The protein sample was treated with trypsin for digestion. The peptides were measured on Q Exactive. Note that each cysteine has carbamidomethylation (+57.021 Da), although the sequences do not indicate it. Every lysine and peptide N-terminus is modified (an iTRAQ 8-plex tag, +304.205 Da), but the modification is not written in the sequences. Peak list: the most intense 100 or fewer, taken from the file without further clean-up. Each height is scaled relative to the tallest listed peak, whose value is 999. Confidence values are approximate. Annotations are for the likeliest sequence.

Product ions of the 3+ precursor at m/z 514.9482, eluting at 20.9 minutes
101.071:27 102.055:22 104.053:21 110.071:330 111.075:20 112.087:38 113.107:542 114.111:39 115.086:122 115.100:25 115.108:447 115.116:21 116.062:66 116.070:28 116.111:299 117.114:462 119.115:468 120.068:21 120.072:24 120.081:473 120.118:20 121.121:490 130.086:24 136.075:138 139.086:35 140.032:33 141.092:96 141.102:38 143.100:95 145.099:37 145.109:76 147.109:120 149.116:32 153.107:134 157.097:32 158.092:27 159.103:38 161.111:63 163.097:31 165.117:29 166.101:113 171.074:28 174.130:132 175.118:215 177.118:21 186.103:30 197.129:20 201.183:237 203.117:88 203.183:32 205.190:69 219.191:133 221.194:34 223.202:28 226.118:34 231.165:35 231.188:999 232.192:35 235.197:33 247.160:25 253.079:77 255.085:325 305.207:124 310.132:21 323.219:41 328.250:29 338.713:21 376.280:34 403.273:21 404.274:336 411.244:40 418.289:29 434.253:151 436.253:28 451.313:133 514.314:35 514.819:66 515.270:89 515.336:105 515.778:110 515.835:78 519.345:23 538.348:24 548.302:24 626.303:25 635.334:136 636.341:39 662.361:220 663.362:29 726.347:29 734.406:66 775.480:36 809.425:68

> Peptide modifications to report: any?
No reportable modification.

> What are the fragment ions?
102.055 immonium E, 110.071 immonium H, 111.075 immonium H+i, 112.087 immonium R-NH3, 113.107 reporter ion, 114.111 reporter ion, 115.108 reporter ion, 115.116 reporter ion, 116.111 reporter ion, 117.114 reporter ion, 119.115 reporter ion, 120.118 reporter ion, 121.121 reporter ion, 158.092 y(1)-NH3, 175.118 y(1), 411.244 y(3), 434.253 b(1), 519.345 a(2), 548.302 y(4), 635.334 y(5), 636.341 y(5)+i, 662.361 b(3), 663.362 b(3)+i, 734.406 y(6), 809.425 b(4)

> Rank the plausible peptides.
ELDFVSHHVR
Probability: 99%
Lower-ranked matches: none in contention

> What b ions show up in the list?
b1, b3 and b4.